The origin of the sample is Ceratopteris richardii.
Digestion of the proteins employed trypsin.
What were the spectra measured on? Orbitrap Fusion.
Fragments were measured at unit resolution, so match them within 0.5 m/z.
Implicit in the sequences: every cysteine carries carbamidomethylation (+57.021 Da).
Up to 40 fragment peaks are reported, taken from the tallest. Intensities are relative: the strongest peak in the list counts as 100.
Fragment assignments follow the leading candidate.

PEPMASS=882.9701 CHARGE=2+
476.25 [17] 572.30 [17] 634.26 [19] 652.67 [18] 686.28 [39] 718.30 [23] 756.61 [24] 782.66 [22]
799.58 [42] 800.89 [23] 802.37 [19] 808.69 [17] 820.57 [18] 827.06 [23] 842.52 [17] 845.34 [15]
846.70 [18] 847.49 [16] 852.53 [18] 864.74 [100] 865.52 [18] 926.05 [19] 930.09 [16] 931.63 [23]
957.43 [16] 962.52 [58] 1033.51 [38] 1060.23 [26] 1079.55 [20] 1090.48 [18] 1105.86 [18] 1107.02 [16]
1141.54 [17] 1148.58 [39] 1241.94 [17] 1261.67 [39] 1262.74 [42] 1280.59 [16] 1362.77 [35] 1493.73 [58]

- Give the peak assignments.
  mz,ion
572.30,y5
686.28,y6
799.58,y7
962.52,y8
1033.51,y9
1148.58,y10
1261.67,y11
1079.55,b10
1280.59,b12
1493.73,b14
476.25,a5

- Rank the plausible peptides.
  LGYGLLDAYLNSVNPR (secure)

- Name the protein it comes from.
  GDSL esterase/lipase (KP509_31G059900, A0A8T2R0A3), residues 106 to 121 (not unique: other genes encoding it, 1).

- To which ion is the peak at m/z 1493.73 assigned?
  m/z 1493.73: b14, the first 14 residues (LGYGLLDAYLNSVN), charge 1+.

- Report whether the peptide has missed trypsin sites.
  Zero missed sites.

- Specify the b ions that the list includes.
  b10, b12 and b14.